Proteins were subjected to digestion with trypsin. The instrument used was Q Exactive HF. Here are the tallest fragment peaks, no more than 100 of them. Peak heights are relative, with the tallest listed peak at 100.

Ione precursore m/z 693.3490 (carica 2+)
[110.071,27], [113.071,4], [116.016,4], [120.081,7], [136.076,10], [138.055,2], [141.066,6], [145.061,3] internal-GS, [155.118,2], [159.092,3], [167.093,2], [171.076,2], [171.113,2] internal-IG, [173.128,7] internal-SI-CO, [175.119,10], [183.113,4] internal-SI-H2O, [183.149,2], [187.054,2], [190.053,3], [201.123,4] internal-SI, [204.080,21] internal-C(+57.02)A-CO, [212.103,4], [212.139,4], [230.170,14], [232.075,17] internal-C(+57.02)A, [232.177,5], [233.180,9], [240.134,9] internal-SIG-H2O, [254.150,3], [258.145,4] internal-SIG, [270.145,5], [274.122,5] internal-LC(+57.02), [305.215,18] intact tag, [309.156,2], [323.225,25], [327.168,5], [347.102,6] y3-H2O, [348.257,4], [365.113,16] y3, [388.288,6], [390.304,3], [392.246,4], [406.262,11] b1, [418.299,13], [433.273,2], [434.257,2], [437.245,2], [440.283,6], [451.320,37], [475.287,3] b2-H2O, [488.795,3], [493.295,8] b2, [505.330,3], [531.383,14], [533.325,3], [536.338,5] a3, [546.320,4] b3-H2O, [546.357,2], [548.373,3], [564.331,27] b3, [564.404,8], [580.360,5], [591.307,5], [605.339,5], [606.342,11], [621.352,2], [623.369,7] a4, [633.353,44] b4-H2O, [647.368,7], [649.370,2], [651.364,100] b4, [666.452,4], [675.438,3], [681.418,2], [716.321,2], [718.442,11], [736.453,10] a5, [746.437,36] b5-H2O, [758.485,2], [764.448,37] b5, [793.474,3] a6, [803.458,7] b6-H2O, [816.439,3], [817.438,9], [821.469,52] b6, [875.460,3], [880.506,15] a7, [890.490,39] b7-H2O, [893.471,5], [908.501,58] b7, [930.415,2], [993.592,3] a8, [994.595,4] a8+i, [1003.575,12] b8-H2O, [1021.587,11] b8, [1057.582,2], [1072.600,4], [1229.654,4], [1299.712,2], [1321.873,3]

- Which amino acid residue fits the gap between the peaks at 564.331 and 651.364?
  Gap: 87.033 | Match: serine (S) | Residue mass: 87.032

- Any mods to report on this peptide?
  Reportable modification: yes; a TMTpro tag on the N-terminus and carbamidomethylation on C9.

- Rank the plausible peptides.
  (+304.21)-TSASIGSLC(+57.02)AD, secure, 99%

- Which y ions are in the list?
  y3.

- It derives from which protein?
  Myelin proteolipid protein (Plp1, P60203), residues 193 to 203; it is shared, with other genes numbering 2.

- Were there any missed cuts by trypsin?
  Count: 0.